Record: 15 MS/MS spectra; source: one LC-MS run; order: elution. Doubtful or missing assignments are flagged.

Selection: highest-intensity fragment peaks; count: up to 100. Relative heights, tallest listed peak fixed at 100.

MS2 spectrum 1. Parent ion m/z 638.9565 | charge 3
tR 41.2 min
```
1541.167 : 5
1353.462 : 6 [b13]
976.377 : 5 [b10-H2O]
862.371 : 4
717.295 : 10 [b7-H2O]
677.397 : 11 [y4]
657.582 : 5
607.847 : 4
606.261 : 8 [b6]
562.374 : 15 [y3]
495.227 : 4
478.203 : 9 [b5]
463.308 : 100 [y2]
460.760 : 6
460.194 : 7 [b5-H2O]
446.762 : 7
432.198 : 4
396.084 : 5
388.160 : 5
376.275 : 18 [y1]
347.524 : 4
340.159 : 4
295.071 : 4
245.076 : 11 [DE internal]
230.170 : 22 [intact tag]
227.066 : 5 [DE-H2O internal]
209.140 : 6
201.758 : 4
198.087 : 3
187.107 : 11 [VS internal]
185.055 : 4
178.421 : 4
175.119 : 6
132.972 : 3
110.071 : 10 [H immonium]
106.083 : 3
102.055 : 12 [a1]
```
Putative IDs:
* EGGPHQEGSDDEDVSK(tmt) | 0.90
Calculated monoisotopic mass: 1913.8442 Da
Explained intensity: 73%

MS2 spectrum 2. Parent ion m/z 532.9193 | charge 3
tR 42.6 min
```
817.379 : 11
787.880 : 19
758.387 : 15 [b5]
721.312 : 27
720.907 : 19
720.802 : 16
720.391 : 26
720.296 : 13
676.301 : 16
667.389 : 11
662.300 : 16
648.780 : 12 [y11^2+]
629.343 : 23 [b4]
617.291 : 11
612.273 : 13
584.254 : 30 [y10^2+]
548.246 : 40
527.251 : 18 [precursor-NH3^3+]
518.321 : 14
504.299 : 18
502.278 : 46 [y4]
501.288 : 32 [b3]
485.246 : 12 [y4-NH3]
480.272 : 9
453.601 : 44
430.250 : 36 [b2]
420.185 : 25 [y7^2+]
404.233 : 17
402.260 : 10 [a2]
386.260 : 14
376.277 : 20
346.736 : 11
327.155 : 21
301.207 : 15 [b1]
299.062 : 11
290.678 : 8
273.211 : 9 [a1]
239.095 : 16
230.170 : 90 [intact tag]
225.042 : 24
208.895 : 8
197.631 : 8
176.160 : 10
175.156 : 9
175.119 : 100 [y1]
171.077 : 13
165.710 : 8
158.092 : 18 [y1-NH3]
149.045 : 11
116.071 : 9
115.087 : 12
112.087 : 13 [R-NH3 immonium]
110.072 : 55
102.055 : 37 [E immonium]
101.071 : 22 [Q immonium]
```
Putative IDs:
* (tmt)-AEAQEAEDQQAR, carrying a sodium ion in place of a proton (+21.982 Da) at an undetermined site | 0.90

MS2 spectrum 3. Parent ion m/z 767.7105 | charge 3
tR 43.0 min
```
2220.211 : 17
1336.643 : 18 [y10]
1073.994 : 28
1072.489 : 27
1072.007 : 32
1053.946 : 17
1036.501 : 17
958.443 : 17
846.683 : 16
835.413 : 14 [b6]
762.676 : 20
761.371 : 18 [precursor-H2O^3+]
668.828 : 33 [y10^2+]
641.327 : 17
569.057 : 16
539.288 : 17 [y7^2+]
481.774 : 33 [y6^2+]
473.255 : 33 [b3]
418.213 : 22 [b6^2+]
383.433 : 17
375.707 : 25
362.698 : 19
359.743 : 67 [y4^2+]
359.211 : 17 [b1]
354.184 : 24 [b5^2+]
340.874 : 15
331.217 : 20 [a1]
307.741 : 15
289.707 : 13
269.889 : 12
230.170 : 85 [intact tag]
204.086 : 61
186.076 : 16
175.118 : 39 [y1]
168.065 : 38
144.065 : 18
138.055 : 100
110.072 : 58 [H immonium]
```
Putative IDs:
* (tmt)-EGGPHQEGSDDEDVSK(tmt)R selected as M+1 | 0.99
Calculated monoisotopic mass: 2299.1082 Da
Explained intensity: 46%

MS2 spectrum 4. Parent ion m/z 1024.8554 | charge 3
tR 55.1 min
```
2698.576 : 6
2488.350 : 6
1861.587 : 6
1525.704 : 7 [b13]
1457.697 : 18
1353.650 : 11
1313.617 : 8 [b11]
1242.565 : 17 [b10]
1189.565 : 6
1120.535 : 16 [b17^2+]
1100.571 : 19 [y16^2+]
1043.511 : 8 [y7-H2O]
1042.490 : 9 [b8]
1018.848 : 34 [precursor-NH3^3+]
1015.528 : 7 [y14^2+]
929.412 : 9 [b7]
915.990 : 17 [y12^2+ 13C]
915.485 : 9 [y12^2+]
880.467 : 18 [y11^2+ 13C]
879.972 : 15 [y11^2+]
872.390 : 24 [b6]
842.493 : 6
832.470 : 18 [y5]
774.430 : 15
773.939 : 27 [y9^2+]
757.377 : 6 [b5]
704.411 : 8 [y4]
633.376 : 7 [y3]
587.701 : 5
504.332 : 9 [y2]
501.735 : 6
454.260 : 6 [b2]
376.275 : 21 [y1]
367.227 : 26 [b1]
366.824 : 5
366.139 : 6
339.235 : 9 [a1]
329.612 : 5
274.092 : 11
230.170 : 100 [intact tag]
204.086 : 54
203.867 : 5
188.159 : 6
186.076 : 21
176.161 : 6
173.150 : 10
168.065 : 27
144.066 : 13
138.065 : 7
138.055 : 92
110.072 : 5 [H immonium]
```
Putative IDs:
* (tmt)-HSSSEDGLAEAPDK(tmt)QNDQAEQK(tmt) selected as M+1 | 0.99
Calculated monoisotopic mass: 3070.5412 Da
Explained intensity: 57%

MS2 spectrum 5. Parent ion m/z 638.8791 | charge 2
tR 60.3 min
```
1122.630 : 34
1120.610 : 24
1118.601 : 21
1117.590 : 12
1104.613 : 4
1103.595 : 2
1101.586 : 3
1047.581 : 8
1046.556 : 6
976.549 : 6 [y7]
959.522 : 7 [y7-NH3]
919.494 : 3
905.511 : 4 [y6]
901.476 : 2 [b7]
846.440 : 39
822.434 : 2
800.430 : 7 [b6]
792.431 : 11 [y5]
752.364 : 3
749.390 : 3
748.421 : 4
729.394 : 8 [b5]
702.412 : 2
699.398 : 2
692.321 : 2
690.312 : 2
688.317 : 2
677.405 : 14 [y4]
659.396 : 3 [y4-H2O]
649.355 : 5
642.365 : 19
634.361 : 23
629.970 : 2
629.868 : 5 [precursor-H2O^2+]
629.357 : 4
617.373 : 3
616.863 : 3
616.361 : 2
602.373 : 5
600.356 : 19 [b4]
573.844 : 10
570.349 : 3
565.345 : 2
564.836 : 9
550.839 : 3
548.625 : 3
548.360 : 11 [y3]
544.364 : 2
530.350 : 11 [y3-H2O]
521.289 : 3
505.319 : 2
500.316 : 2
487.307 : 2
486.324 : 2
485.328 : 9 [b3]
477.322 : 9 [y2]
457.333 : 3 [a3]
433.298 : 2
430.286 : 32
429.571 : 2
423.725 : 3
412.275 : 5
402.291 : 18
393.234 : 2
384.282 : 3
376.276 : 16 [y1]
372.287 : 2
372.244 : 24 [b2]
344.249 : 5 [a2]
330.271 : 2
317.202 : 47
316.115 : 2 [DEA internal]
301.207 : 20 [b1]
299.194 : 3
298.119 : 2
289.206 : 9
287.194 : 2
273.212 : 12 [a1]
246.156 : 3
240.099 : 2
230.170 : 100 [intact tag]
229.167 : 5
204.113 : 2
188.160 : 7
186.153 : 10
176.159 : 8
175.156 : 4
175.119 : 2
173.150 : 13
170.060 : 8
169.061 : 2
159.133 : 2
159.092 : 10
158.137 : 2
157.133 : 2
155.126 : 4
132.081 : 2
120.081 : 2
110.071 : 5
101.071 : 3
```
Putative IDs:
* (tmt)-AAIDEATK(tmt) | 0.99
Calculated monoisotopic mass: 1275.7440 Da
Explained intensity: 38%
Protein match: Apolipoprotein A-I (APOA1, P02648)

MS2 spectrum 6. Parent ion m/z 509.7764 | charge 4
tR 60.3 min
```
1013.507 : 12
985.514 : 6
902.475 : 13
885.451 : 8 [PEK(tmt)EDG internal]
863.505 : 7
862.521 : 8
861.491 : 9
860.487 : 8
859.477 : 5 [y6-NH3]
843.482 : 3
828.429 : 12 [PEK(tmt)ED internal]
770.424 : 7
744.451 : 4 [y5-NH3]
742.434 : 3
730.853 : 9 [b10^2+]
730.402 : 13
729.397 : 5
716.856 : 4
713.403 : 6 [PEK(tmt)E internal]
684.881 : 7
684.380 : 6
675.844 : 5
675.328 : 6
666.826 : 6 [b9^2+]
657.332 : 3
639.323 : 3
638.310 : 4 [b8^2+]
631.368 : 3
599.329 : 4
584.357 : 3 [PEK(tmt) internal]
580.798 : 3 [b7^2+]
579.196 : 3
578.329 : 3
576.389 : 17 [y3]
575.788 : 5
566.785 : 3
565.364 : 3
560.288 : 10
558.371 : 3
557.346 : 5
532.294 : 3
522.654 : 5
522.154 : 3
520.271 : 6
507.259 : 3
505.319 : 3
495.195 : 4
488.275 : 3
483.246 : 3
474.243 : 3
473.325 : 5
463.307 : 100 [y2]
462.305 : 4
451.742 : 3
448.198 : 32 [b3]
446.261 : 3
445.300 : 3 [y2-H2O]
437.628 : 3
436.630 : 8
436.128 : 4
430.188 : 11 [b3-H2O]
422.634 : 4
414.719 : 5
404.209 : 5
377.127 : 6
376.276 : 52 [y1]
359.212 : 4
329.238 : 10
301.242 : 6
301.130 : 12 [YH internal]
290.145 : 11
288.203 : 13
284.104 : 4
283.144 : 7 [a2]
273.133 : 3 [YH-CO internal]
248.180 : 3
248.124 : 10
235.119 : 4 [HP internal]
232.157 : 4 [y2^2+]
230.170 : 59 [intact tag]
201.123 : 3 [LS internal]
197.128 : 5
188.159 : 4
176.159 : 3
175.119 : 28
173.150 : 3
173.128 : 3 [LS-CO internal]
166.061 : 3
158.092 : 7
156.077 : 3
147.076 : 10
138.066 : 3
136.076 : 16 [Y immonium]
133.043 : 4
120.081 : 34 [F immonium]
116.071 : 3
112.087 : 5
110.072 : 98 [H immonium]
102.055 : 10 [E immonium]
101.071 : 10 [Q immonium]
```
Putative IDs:
* FYHPEK(tmt)EDGQLSK(tmt) | 0.99
Calculated monoisotopic mass: 2035.0780 Da
Explained intensity: 58%
Protein match: Complement C3 (C3, A0A8C0NYP3)

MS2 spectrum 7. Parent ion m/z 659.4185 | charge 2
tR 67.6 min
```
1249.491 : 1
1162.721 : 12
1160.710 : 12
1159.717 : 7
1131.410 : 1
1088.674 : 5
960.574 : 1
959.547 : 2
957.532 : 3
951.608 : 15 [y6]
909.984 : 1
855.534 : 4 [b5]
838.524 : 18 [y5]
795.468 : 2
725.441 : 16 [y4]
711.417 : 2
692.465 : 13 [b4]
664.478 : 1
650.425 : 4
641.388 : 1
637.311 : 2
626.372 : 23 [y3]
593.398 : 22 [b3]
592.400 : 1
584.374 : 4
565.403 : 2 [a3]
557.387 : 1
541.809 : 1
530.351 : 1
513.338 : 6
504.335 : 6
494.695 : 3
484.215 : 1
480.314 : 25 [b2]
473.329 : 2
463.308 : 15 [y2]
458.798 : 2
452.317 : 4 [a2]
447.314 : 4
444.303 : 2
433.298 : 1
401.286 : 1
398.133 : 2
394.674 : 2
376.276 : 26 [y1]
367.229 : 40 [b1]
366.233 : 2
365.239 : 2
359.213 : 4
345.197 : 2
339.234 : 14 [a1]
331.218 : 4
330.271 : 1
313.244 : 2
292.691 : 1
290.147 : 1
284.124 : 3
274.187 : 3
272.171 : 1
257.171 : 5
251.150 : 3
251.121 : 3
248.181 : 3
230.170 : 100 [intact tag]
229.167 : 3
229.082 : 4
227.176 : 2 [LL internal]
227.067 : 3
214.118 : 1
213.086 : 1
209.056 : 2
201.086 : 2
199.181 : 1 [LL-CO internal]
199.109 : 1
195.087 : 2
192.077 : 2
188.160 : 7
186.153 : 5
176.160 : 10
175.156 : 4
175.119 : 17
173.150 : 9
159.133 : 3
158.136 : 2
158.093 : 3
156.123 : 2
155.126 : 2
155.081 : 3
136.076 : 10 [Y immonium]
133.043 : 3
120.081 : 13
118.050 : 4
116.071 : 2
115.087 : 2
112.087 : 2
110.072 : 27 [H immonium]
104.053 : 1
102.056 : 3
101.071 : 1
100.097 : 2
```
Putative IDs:
* (tmt)-HLLVYSK(tmt) | 0.99
Calculated monoisotopic mass: 1316.8222 Da
Explained intensity: 60%

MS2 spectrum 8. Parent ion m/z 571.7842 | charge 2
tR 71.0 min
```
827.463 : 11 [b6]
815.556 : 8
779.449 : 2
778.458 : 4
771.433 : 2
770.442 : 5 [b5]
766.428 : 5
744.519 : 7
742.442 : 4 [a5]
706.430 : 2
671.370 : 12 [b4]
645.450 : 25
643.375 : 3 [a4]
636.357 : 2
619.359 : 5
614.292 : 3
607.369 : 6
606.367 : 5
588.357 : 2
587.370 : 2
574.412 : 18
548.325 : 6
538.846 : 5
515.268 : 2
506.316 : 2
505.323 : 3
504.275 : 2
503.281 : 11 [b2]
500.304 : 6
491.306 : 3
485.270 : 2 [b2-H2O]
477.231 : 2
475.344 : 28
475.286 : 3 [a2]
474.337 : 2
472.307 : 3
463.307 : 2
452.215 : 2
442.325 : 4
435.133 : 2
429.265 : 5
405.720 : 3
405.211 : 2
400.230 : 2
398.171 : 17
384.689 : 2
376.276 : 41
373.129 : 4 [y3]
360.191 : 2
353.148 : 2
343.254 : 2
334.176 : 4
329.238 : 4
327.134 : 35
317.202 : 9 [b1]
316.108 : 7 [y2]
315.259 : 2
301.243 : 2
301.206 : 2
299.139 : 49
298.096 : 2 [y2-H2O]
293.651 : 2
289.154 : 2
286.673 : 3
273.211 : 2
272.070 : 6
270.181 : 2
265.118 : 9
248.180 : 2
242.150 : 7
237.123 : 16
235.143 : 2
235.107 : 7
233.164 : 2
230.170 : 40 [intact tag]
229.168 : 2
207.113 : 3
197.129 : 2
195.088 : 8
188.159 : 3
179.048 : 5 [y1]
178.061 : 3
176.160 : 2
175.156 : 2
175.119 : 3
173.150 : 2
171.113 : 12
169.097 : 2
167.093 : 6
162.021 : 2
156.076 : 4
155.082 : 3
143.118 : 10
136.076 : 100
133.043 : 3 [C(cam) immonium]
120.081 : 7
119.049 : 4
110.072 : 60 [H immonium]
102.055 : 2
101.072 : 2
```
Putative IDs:
* (tmt)-SWPAVGHC(cam) | 0.65
* none of these | 0.35

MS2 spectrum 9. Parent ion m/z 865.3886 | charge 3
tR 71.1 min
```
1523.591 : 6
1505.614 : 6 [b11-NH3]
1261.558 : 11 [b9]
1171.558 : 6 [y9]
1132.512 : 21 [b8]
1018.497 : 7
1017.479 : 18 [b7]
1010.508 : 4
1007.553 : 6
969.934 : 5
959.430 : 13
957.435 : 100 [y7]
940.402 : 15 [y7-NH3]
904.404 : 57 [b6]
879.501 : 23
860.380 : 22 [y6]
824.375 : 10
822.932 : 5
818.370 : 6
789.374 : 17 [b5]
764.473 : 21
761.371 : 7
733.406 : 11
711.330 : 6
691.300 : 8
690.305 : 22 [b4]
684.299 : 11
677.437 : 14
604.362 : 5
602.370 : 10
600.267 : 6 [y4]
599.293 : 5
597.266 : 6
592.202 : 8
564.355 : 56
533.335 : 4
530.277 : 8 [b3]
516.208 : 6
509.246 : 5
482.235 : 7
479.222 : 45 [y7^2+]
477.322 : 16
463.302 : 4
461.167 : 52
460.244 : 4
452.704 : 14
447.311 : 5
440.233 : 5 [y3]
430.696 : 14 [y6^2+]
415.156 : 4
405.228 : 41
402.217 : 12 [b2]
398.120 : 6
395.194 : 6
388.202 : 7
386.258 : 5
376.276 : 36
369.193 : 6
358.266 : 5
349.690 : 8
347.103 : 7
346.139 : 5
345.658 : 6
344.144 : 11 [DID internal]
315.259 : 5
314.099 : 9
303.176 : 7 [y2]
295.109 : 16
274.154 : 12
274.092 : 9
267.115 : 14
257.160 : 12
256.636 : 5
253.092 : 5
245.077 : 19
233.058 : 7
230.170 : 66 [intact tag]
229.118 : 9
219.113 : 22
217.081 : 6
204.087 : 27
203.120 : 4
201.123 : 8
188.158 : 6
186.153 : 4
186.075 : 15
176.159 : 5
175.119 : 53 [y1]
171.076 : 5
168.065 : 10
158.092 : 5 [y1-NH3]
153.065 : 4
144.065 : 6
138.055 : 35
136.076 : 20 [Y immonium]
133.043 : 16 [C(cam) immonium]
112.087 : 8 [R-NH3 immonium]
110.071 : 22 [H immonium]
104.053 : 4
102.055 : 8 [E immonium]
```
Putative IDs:
* (tmt)-GDQC(cam)VDIDEC(cam)TIPPYC(cam)HQR selected as M+2 | 0.99
Calculated monoisotopic mass: 2591.1406 Da
Explained intensity: 43%
Protein match: EGF-containing fibulin-like extracellular matrix protein 1 (EFEMP1, A0A8I3NN27)

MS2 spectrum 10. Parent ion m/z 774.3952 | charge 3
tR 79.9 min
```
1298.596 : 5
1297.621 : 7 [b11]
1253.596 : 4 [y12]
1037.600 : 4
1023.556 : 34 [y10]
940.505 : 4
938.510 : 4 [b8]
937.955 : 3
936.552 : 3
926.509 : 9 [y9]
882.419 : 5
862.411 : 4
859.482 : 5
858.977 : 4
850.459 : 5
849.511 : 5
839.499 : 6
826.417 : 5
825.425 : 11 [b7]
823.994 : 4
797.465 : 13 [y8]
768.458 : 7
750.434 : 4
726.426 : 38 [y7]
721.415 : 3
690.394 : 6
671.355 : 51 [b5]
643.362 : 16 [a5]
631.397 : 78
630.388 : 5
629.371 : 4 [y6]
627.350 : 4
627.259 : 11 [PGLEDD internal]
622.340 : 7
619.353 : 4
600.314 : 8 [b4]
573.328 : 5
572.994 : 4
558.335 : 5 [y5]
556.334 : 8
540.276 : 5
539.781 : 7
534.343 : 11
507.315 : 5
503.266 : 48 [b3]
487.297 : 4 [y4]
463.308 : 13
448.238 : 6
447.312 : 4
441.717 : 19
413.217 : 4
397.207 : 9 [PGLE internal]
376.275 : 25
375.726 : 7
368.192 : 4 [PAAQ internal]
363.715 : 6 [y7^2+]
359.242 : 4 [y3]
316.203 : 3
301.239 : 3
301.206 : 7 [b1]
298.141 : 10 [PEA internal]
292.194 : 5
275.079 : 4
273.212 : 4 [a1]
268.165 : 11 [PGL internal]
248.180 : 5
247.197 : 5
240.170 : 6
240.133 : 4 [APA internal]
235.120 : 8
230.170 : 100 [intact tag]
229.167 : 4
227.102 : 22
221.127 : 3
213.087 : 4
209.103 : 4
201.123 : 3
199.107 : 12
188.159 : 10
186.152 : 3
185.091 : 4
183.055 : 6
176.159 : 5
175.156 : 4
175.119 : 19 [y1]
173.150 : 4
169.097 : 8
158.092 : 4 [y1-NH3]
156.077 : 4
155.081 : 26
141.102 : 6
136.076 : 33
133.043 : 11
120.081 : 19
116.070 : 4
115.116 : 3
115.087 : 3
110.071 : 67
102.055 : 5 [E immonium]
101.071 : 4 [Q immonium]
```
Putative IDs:
* (tmt)-ASDPAPGLEDDPEAPAAQLAR selected as M+1 | 0.99
Calculated monoisotopic mass: 2319.1546 Da
Explained intensity: 43%

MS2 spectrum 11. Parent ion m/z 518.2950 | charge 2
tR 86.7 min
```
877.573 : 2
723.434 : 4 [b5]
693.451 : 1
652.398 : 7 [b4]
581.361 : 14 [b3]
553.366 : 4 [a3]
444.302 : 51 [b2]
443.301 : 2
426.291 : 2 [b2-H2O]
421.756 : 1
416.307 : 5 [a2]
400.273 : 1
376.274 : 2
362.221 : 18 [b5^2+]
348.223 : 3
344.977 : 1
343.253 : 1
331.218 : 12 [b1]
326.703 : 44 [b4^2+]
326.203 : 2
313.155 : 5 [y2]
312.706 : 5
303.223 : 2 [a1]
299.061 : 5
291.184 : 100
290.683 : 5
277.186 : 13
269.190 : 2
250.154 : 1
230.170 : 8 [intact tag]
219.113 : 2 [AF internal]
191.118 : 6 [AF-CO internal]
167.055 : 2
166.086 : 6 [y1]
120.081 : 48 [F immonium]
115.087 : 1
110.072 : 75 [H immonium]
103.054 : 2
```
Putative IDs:
* (tmt)-TIHAAFF | 0.99
Calculated monoisotopic mass: 1034.5752 Da
Explained intensity: 67%

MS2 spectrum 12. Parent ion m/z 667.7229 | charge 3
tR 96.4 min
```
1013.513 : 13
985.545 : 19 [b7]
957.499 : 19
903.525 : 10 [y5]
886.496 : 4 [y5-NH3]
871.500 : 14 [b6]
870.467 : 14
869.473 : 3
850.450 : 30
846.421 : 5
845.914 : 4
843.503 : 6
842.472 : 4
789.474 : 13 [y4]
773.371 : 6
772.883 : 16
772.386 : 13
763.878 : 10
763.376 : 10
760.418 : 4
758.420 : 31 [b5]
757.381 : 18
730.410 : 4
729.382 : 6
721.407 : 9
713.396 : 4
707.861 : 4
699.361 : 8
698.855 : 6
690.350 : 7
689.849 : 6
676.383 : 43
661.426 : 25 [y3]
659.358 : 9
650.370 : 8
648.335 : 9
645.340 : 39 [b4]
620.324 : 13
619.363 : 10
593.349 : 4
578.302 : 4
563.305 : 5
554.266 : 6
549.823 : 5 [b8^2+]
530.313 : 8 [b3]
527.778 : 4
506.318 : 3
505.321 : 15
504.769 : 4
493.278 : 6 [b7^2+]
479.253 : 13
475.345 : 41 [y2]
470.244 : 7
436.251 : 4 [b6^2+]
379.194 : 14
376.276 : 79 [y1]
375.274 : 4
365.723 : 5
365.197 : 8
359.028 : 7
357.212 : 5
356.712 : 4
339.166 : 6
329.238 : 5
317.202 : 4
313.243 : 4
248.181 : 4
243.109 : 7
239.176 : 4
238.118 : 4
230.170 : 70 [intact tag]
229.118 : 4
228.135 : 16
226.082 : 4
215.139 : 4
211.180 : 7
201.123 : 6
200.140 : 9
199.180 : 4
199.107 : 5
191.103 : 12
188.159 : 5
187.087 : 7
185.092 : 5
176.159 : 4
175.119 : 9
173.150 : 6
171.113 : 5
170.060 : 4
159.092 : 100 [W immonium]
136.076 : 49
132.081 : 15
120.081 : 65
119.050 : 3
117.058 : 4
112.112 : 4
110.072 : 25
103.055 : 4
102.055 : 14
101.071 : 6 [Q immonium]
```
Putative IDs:
* K(tmt)GDDLLNINQWVK(tmt) | 0.98
Calculated monoisotopic mass: 2000.1461 Da
Explained intensity: 38%

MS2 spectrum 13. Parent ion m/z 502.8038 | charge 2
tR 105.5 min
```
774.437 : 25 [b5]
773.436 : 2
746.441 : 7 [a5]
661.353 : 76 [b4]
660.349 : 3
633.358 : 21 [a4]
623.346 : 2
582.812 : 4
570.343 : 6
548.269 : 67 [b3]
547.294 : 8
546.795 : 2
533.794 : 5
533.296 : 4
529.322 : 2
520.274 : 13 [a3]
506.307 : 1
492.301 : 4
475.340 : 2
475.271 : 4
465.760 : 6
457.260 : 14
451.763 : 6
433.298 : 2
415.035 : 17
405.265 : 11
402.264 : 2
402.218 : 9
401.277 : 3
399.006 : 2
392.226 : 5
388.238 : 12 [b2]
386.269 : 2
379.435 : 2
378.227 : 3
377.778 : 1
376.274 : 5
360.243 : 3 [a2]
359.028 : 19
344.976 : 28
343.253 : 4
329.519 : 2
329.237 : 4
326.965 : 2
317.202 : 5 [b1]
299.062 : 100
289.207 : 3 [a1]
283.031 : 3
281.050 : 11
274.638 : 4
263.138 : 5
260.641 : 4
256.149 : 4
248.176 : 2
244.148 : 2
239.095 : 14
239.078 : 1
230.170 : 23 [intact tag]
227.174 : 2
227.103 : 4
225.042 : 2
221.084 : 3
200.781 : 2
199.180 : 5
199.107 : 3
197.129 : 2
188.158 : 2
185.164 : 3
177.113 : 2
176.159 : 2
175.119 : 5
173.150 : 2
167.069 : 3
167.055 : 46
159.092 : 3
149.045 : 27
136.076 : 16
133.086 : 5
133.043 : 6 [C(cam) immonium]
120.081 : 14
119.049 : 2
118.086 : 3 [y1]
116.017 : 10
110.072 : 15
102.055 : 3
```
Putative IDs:
* (tmt)-SAC(cam)LLLV | 0.95
Calculated monoisotopic mass: 1003.5939 Da
Explained intensity: 33%
Protein match: Angiotensinogen (AGT, A0A8C0NFU3)

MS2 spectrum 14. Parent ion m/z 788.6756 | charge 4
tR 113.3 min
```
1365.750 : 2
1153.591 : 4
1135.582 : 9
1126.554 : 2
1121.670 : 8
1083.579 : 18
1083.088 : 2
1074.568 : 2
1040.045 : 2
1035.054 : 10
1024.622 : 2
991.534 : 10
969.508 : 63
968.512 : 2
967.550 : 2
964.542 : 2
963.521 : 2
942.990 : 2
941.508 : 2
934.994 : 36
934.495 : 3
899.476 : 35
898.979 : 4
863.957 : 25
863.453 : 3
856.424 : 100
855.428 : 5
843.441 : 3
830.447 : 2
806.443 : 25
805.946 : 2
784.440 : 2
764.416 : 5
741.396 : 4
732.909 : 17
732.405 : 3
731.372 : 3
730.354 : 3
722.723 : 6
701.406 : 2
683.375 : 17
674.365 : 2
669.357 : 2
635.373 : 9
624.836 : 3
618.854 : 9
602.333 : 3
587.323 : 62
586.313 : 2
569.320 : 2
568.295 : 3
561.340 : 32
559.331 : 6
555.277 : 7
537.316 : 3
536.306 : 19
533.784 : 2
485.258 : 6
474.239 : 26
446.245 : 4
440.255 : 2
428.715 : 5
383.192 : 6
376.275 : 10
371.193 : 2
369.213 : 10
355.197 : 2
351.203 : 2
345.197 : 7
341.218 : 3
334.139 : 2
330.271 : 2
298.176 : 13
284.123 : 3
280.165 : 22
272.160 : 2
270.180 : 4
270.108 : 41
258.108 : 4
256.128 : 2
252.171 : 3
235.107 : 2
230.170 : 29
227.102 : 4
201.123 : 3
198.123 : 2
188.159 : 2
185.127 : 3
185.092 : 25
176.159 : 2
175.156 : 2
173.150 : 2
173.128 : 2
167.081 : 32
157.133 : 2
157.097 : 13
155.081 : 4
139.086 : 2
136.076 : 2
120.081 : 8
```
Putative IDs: unassigned

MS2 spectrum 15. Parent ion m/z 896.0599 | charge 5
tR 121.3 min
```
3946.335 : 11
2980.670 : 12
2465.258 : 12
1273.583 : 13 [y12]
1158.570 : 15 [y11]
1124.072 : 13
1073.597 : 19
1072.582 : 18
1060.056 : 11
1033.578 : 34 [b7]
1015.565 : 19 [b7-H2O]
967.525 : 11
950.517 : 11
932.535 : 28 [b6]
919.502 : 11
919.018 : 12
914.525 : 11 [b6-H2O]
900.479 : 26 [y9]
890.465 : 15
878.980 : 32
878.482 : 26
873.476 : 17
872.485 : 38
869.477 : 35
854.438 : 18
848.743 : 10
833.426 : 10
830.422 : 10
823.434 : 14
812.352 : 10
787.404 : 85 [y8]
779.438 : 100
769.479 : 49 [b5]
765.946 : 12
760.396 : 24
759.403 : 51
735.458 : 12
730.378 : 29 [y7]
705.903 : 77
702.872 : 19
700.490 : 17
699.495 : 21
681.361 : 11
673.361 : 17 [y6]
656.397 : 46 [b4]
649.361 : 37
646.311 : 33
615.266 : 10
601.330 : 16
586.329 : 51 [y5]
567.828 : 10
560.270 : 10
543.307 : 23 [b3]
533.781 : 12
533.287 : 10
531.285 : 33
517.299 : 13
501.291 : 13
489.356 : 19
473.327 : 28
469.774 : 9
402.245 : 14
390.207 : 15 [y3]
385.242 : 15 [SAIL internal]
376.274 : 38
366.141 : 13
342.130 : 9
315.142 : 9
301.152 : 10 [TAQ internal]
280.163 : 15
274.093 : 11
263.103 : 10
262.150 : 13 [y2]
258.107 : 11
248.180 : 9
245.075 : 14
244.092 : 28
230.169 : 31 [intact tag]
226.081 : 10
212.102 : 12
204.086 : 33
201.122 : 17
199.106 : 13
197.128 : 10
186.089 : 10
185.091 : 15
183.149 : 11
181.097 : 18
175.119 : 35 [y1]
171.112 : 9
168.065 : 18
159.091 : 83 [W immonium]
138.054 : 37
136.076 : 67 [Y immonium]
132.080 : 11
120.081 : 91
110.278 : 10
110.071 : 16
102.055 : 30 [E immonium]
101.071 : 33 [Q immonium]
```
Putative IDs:
* (tmt)-QGQIIYTWQGAQSTQDEVAASAILTAQLDEELGGSPVQSR selected as M+1 | 0.85
* none of these | 0.15
Calculated monoisotopic mass: 4474.2455 Da
Explained intensity: 34%
Protein match: Gelsolin (GSN, A0A8I3P0N3)

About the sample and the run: The sample derives from Canis lupus familiaris. The sample: material: cerebrospinal fluid. Enzymatic digestion was performed using trypsin. MS instrument: Q Exactive Plus.